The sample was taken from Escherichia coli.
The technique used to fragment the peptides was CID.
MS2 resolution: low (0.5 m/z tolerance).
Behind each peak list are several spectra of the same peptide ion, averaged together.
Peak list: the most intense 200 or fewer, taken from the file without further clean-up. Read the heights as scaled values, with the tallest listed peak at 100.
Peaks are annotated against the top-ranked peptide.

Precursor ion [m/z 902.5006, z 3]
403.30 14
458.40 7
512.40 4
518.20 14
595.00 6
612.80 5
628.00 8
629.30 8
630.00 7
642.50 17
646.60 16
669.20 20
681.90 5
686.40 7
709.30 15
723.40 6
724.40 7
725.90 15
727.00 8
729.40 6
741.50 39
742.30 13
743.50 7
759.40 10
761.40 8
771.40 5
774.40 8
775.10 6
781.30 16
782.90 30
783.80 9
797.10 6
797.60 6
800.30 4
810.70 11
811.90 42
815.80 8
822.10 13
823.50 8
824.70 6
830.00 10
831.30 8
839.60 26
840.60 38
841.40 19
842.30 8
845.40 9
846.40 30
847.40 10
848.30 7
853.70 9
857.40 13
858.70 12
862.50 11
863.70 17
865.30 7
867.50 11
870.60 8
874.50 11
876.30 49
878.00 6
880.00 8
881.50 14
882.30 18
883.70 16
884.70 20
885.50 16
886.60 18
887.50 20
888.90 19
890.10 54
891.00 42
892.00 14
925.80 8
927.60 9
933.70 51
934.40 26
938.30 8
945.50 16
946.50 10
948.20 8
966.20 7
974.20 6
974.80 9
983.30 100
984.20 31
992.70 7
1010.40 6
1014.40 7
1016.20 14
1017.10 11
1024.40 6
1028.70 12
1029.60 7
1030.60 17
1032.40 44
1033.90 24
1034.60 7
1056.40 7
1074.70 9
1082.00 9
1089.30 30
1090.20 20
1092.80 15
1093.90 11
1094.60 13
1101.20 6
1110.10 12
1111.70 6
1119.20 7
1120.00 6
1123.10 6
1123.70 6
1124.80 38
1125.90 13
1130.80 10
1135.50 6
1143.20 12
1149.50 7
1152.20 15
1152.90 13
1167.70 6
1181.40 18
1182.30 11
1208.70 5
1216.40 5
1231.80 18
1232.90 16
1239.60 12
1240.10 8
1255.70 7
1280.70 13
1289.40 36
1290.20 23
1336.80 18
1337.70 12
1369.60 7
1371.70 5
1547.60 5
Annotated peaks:
403.30 y4
458.40 b4
512.40 b5-NH3
518.20 y5
642.50 b6
669.20 y12++
723.40 b7-H2O
725.90 y13++
741.50 b7
759.40 y7
782.90 y14++
823.50 b8-NH3
839.60 y15++
840.60 b8
841.40 b8 M+1
846.40 y8
847.40 y8 M+1
890.10 y16++
927.60 b9
933.70 y17++
945.50 y9
946.50 y9 M+1
983.30 y18++
1028.70 b10
1029.60 b10 M+1
1030.60 b19++
1032.40 y19++
1089.30 y20++
1092.80 y10
1093.90 y10 M+1
1094.60 b20++
1123.70 b11-H2O
1124.80 y21++
1152.20 b21++
1181.40 y22++
1216.40 b23++
1231.80 y23++
1239.60 y11
1255.70 b12
1289.40 y24++
1336.80 y12
1337.70 y12 M+1
Matches: {"KDTIALVVSTLNNPFFVSLKDGAQK": "99%"}
Mods: none
Chemical formula: C123H201N31O37
Explained intensity: 45%
Bonds covered: 22 of 24
Species: Escherichia coli
Order taken from the database: G22-A23, Q24-K25